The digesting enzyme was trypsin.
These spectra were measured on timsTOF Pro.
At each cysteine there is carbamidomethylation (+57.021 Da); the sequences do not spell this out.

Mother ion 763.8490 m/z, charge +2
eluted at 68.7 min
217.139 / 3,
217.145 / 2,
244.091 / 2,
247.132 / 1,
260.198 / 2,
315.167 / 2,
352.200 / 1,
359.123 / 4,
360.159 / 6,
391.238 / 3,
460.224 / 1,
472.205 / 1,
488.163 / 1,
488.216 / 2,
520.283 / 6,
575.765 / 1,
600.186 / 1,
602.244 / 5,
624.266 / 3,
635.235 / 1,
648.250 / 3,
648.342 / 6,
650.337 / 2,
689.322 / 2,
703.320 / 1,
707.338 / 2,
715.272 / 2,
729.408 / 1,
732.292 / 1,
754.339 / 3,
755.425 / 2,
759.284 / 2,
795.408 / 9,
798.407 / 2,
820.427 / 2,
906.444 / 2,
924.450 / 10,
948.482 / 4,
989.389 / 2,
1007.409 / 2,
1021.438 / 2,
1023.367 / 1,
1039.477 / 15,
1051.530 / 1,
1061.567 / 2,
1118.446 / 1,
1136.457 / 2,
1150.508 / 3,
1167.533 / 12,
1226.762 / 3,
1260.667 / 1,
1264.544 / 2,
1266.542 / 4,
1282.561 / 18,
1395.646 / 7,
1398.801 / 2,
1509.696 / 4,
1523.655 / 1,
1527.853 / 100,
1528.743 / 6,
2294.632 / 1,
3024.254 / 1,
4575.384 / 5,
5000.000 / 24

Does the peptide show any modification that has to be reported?
Negative.

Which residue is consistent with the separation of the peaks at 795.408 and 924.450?
Observed difference: 129.042. Matching residue: glutamate (E). Residue mass: 129.043.

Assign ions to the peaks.
260.198 y2 +LK, 391.238 y3 +M, 520.283 y4 +E, 648.342 y5 +Q, 795.408 y6 +F, 924.450 y7 +E, 1039.477 y8 +D, 1167.533 y9 +Q, 1282.561 y10 +D, 1395.646 y11 +L, 360.159 b3 +MLD, 488.216 b4 +Q, 732.292 b6 +DE, 1007.409 b8 +FQ, 1136.457 b9 +E, 906.444 y7-18, 1150.508 y9-17, 1264.544 y10-18, 689.322 y11-18(2+), 1118.446 b9-18, 217.139 a2, 460.224 a4, 359.123 DQD internal, 472.205 LDQD internal, 488.163 DQDE internal

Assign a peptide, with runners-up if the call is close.
MLDQDEFQEMLK (almost certain, 99%)